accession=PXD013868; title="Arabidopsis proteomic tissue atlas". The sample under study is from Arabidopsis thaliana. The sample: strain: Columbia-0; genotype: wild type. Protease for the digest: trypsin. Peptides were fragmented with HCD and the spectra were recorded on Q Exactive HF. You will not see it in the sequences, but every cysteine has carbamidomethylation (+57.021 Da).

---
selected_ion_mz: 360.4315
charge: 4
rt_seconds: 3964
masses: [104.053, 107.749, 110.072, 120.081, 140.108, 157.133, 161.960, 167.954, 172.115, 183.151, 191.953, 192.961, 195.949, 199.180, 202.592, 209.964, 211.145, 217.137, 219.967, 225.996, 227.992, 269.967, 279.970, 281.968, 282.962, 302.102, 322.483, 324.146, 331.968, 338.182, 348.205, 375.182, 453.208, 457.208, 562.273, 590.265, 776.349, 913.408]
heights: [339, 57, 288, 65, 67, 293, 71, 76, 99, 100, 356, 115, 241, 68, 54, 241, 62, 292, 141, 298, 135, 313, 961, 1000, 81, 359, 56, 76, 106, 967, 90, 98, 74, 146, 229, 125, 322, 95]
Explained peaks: 338.182 [y2], 453.208 [y3], 590.265 [y4], 776.349 [y5], 913.408 [y6], 457.208 [y6++], 562.273 [y8++], 375.182 [y8+++], 217.137 [a2], 348.205 [int(PLH)], 104.053 [M immonium], 110.072 [H immonium]
Likeliest peptide: MLAPLHWHDYR - confident
Elemental formula: C67H95N19O15S
Explained intensity: 36%
Bond coverage: 6 of 10
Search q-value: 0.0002
Precursor neutral mass: 1437.697 Da
Order taken from the database: M1-A3, P4-L5, Y10-R11